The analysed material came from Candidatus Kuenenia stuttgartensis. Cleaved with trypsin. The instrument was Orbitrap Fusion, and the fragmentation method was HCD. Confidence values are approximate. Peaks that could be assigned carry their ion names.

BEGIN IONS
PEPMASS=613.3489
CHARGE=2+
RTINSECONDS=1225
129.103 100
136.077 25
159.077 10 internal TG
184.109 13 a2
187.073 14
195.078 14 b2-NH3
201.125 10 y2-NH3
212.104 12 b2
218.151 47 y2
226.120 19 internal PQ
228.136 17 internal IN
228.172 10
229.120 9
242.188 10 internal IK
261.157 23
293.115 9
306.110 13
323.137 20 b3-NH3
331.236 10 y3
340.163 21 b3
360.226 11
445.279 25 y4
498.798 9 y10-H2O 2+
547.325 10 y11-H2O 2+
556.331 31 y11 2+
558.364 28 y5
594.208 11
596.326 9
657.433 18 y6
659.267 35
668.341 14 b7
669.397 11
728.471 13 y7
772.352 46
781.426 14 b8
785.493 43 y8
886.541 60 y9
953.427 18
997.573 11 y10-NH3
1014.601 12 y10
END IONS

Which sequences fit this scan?
1) NPQTGAVINIKA - firm

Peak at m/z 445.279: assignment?
m/z 445.279 corresponds to y4, i.e. the last 4 residues (NIKA), charge 1+.

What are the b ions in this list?
b2, b3, b7 and b8.